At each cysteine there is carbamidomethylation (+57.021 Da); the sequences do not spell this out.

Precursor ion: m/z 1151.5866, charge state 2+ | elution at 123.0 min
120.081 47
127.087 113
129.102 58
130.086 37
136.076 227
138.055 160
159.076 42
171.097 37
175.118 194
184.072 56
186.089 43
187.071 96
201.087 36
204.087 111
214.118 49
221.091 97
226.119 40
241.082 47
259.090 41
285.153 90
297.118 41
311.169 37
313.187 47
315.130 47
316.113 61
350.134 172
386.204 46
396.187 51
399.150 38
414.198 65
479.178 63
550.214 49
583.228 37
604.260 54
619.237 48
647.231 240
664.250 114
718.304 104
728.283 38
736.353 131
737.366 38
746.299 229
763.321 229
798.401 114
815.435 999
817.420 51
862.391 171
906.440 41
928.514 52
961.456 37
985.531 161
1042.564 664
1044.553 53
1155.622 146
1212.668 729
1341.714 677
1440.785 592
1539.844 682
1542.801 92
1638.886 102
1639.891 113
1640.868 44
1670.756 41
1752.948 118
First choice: YGEEANVVVEGLGGLPSGLQASR (99%)
Modifications: none
Theoretical neutral mass: 2301.1601 Da
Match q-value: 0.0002
Protein match: NAD(P)-binding domain-containing protein (D9Q98_000565, A0A9D4TYC5)
Species: Chlorella vulgaris
Precursor neutral mass: 2301.159 Da
Order not fixed by the main ion series: Y1-G2, G11-L12, P16-S22
Fragment assignments:
m/z 815.435: y8
m/z 1212.668: y13
m/z 1539.844: y16
m/z 1341.714: y14
m/z 1042.564: y11
m/z 1440.785: y15
m/z 647.231: b6-NH3
m/z 763.321: b7
m/z 746.299: b7-NH3
m/z 136.076: imm Y
m/z 175.118: y1
m/z 350.134: b3
m/z 862.391: b8
m/z 985.531: y10
m/z 1752.948: y18
m/z 664.250: b6
m/z 798.401: y8-NH3
m/z 1639.891: y17 13C
m/z 1638.886: y17
m/z 221.091: b2
m/z 187.071: GE internal
m/z 285.153: ANV internal
m/z 414.198: EANV internal
m/z 479.178: b4
m/z 316.113: GEE internal
m/z 928.514: y9
m/z 550.214: b5
m/z 214.118: NV internal
m/z 241.082: EE-H2O internal
m/z 315.130: EAN internal
m/z 313.187: NVV internal
m/z 386.204: SGLQ internal
m/z 186.089: AN internal
m/z 159.076: AS internal
m/z 259.090: EE internal
m/z 297.118: EAN-H2O internal
m/z 961.456: b9
m/z 201.087: EA internal

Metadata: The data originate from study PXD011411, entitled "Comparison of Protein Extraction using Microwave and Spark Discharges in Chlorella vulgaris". Species sampled: Chlorella vulgaris. Experimental condition: material: whole cells; treatment: spark discharge; extract: pellet; time: directly processed. The digest was prepared with trypsin. Instrument: Q Exactive, HCD.